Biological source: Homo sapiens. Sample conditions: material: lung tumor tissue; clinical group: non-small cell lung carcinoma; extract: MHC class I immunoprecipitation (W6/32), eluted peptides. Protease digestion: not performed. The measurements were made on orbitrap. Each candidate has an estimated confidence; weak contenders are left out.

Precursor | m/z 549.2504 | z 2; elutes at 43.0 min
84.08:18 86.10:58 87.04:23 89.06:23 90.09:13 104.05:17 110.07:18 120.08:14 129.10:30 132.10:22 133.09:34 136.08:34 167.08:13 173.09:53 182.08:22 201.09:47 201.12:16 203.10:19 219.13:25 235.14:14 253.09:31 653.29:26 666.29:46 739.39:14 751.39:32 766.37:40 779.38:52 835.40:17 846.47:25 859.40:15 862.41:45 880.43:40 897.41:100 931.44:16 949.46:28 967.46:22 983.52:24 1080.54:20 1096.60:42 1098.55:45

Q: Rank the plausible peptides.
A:
- AEMIREEGY, 0.99

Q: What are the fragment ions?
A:
897.41: y7
86.10: immonium L/I
173.09: a2
201.09: b2
766.37: y6
136.08: immonium Y
653.29: y5
182.08: y1
104.05: immonium M
859.40: b7
Likely interfering peptide: DHQREITSL, charge 2, m/z 549.78; its peaks: y1 132.10, y2 219.13, b2 253.09, b5 666.29, b6 779.38, y7 846.47, b7 880.43, b8 967.46, y8 983.52